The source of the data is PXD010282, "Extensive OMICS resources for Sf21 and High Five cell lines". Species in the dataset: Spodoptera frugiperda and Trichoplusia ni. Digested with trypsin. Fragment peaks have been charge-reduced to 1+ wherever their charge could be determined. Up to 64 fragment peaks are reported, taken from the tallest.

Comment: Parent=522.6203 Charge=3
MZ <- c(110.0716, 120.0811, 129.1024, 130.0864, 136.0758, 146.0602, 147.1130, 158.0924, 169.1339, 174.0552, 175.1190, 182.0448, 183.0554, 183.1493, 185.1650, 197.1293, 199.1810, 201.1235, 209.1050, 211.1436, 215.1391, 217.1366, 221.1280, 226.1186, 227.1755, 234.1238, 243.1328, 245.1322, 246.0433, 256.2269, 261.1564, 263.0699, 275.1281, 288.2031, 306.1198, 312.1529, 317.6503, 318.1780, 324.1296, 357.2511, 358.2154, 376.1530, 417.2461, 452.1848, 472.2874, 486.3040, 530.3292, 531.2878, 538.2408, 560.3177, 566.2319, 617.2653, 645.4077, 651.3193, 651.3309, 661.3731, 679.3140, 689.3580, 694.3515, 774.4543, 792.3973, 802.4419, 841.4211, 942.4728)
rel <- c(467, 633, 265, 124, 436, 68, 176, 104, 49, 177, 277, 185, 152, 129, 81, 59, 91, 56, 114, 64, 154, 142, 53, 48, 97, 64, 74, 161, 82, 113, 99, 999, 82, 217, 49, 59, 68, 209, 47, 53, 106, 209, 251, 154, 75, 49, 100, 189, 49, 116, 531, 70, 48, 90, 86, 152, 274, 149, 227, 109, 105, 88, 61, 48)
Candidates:
1. HADQNILIMLVGNK: very high
Modified residues: none; Chemical formula: C68H116N20O20S; Calculated monoisotopic mass: 1564.8395 Da; Precursor mass error: -0.3 ppm; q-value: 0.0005; Measured neutral mass: 1564.839 Da; Termini: one end was not made by the enzyme; Order not fixed by the main ion series: H1-A2
Explained peaks: 566.2319 b5, 110.0716 imm H, 679.3140 b6, 129.1024 y1-18, 417.2461 y4, 318.1780 y3, 147.1130 y1, 452.1848 b4, 661.3731 y6, 130.0864 y1-17, 209.1050 b2, 774.4543 y7, 358.2154 internal LIM, 792.3973 b7, 530.3292 y5, 261.1564 y2, 651.3193 a6, 306.1198 b3-18, 538.2408 a5, 324.1296 b3